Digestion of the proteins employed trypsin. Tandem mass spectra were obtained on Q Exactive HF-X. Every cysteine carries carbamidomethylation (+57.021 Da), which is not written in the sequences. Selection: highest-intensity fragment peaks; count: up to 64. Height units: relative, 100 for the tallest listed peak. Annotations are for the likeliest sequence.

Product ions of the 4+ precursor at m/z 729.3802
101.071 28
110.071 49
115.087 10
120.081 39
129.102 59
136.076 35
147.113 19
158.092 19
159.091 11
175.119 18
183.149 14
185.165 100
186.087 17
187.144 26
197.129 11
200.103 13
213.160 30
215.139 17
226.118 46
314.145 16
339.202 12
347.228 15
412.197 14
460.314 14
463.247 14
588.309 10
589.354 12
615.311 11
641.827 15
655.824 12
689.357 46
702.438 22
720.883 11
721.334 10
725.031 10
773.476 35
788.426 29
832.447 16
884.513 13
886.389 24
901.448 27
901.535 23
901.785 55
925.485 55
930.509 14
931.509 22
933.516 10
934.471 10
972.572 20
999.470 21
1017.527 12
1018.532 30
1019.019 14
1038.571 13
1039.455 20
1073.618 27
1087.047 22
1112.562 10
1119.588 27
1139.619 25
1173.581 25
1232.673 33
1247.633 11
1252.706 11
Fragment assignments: 101.071 (immonium Q), 110.071 (immonium H), 158.092 (y1-NH3), 159.091 (immonium W), 175.119 (y1), 185.165 (a2), 213.160 (b2), 412.197 (int. PWQ), 463.247 (y8 2+), 588.309 (y5), 689.357 (y6), 725.031 (y18 3+), 788.426 (y7), 832.447 (y14 2+), 901.448 (y24 3+), 901.785 (y24 3+ isotope), 925.485 (y8), 934.471 (y25 3+), 1018.532 (y17 2+), 1038.571 (y9), 1087.047 (y18 2+), 1139.619 (y10), 1247.633 (b23-NH3 2+), 1252.706 (y11)
Best hit: IVGGTQSVHGEWPWQITLHVTSPTQR
Assignment confidence: confident
PTMs: none; Chemical formula: C131H200N38O38; Monoisotopic mass: 2913.4886 Da; Error: +1.1 ppm; Matched intensity: 45%; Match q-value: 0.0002; Residues the ladder does not order: G3-V8, G10-W12, P13-Q15, S22-Q25
Apparently also in the isolation window: NAQGEEKEILTAQALELSLK [z=3] - 147.113 (y1), 186.087 (b2), 314.145 (b3), 347.228 (y3), 460.314 (y4), 589.354 (y5), 702.438 (y6), 773.476 (y7), 886.389 (b8), 901.535 (y8), 972.572 (y9), 999.470 (b9), 1073.618 (y10), 1112.562 (b10)